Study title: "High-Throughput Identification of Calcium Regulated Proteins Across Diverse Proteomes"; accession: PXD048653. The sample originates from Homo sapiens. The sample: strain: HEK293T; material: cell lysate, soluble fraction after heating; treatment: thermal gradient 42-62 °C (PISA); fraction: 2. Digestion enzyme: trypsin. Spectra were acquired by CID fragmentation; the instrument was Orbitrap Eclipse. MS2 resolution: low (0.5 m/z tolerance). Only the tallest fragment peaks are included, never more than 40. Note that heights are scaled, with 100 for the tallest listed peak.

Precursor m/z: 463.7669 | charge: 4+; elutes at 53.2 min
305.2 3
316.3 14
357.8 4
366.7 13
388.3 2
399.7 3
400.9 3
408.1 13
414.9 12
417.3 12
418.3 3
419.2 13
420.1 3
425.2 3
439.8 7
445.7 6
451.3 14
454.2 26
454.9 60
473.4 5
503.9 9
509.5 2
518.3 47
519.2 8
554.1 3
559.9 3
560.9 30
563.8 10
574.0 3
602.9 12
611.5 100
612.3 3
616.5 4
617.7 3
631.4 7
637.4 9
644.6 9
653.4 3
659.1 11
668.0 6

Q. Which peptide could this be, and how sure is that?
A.
- [+304.2071]-NVLTNVLRPDNHR, 0.99

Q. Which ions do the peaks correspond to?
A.
408.1: y10 3+ or y3-H2O
419.2: b1
420.1: b1 isotope
454.2: y7 2+
503.9: y8 2+
518.3: b2
519.2: b2 isotope
560.9: y9 2+
611.5: y10 2+
631.4: b3
668.0: y11 2+

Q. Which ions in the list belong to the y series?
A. y7, y8, y9, y10 and y11.

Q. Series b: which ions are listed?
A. b1, b2 and b3.

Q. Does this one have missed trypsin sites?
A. No missed sites.